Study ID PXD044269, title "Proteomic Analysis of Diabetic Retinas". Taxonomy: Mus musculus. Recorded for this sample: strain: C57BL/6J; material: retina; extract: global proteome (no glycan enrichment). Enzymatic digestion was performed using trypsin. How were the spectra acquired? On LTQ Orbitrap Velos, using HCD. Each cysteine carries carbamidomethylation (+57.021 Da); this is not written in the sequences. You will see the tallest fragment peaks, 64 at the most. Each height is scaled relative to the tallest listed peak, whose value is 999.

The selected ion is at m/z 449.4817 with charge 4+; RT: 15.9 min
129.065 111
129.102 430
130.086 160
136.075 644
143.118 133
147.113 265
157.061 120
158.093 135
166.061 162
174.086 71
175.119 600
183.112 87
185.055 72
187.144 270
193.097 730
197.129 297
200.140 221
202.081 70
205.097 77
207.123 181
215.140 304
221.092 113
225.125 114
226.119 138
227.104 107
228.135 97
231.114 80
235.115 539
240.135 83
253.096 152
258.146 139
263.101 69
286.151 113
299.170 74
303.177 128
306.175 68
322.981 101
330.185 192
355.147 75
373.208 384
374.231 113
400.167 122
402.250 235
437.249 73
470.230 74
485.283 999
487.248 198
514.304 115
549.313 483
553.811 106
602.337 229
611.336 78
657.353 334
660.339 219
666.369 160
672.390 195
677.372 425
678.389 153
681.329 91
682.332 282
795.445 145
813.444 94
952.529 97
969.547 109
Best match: NSDFGAPHPQVQSVRR
Confidence: very likely, 90%
Modified residues: none; Molecular formula: C76H119N27O24; Theoretical neutral mass: 1793.8921 Da; Explained intensity: 21%; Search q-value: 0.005; Protein match: Beta-crystallin B2 (Crybb2, P62696); Residues: 174-189
Explained peaks: 175.119 y1 | 969.547 y8 | 485.283 y8 2+ | 553.811 y9 2+ | 602.337 y10 2+ | 666.369 y12 2+ | 202.081 b2 | 158.093 y1-NH3 | 952.529 y8-NH3 | 185.055 b2-NH3 | 174.086 a2 | 226.119 internal GAP